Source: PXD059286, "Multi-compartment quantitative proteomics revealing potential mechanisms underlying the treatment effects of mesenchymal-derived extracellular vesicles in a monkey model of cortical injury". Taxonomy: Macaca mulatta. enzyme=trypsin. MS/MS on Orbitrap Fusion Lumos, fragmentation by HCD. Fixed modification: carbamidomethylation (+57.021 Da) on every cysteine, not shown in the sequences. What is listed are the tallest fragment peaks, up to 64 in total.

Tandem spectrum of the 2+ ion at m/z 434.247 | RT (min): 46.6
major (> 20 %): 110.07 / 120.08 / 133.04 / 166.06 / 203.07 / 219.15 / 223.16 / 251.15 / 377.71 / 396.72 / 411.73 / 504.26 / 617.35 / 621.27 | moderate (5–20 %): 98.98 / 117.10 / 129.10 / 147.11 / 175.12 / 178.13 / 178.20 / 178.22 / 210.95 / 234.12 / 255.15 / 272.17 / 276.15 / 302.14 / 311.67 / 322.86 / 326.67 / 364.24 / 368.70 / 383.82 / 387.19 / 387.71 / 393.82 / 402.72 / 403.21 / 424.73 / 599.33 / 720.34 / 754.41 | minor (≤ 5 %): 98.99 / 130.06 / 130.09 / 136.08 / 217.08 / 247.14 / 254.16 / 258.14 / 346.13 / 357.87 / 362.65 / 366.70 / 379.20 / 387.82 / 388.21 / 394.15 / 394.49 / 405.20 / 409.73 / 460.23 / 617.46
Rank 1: IHLTMPR 99%
Molecular formula: C38H66N12O9S | Monoisotopic mass: 866.4796 Da | Matched intensity: 42% | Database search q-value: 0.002 | From protein: Angiotensinogen (AGT, G7MFR4) | Position in protein: 377-383 | Neutral mass: 866.479 Da | Peptide ends: one end was not made by the enzyme | Residues whose order the peaks leave open: none
Matched peaks:
| m/z | ion |
|---|---|
| 110.07 | imm. H |
| 175.12 | y1 |
| 223.16 | a2 |
| 251.15 | b2 |
| 254.16 | y2-18 |
| 255.15 | y2-17 |
| 272.17 | y2 |
| 364.24 | b3 |
| 368.70 | y6-18(2+) |
| 377.71 | y6(2+) |
| 403.21 | y3 |
| 504.26 | y4 |
| 599.33 | y5-18 |
| 617.35 | y5 |
| 754.41 | y6 |